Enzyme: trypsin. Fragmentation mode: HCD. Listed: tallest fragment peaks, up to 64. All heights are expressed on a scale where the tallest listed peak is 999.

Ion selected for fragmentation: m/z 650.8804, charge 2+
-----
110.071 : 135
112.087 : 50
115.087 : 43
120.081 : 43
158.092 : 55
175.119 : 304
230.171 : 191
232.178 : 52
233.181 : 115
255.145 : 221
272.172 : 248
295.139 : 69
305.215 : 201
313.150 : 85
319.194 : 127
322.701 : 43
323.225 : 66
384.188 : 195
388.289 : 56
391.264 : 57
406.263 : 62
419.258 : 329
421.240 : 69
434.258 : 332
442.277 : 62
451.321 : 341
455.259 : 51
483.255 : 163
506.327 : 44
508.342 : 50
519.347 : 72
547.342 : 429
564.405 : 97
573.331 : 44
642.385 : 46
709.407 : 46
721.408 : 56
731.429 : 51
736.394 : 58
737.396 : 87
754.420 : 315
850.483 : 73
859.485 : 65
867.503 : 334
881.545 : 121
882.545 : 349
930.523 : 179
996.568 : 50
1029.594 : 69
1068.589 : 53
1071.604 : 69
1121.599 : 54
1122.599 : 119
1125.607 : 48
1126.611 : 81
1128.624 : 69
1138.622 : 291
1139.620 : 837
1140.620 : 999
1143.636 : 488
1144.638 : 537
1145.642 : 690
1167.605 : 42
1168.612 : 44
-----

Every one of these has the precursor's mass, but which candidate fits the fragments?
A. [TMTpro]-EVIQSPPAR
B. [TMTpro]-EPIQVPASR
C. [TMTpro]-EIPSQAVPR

C, which is [TMTpro]-EIPSQAVPR. Matches (b and y ions) = 3 for A, 3 for B and 11 for C.

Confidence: very strong, 99%
Labelled peaks: 175.119 is y(1), 272.172 is y(2), 442.277 is y(4), 754.420 is y(7), 867.503 is y(8), 434.258 is b(1), 547.342 is b(2), 731.429 is b(4), 859.485 is b(5), 930.523 is b(6), 1029.594 is b(7), 158.092 is y(1)-NH3, 255.145 is y(2)-NH3, 737.396 is y(7)-NH3, 850.483 is y(8)-NH3, 406.263 is a(1), 519.347 is a(2), 295.139 is internal PSQ-H2O, 313.150 is internal PSQ, 384.188 is internal PSQA, 483.255 is internal PSQAV, 112.087 is imm(R-NH3), 305.215 is whole tag